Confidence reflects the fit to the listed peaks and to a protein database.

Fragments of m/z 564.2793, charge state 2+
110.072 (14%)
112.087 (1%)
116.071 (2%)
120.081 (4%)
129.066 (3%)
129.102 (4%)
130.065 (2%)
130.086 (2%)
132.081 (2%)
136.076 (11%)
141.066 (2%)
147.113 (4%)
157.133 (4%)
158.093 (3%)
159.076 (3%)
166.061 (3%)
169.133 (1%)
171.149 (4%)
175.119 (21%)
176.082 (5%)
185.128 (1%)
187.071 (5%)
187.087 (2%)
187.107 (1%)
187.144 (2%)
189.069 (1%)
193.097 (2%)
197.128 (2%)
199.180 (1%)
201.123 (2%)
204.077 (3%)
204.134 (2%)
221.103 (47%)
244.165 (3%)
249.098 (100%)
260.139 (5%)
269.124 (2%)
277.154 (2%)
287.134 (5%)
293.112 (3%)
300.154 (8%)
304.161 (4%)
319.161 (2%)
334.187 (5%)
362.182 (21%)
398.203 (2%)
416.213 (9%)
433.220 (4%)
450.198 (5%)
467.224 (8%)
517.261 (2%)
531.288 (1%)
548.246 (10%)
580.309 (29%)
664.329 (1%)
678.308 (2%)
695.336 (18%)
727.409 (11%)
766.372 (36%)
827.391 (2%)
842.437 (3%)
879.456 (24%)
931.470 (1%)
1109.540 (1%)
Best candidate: [Gln->pyro-Glu]-QHLADIYER
Est. probability: 0.99
Could also be: none found
Modifications: cyclisation to pyroglutamate on the N-terminus
Molecular formula: C50H74N14O16
Precursor error: +2.9 ppm
Share of listed intensity explained: 79%
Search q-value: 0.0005
Precursor neutral mass: 1126.544 Da
Labelled peaks: 110.072 [imm(H)], 112.087 [imm(R-NH3)], 136.076 [imm(Y)], 157.133 [int(LA-CO)], 158.093 [y1-NH3], 159.076 [int(AD-CO)], 175.119 [y1], 185.128 [int(LA)], 187.071 [int(AD)], 221.103 [a2], 249.098 [b2], 277.154 [int(IY)], 287.134 [y2-NH3], 293.112 [int(YE)], 300.154 [int(LAD)], 304.161 [y2], 334.187 [a3], 362.182 [b3], 433.220 [b4], 450.198 [y3-NH3], 467.224 [y3], 548.246 [b5], 580.309 [y4], 678.308 [y5-NH3], 695.336 [y5], 766.372 [y6], 879.456 [y7]

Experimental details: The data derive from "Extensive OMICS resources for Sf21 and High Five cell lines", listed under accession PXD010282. Organisms in this study: Spodoptera frugiperda and Trichoplusia ni. Recorded for this sample: strain: Sf21; material: cells; extract: tryptic peptides, high pH reversed-phase prefractionated; method: MaxQuant Andromeda peak list, HCD FTMS. The digestion used trypsin. Multiply charged fragments may be listed at their singly charged m/z, since the data were charge-deconvoluted.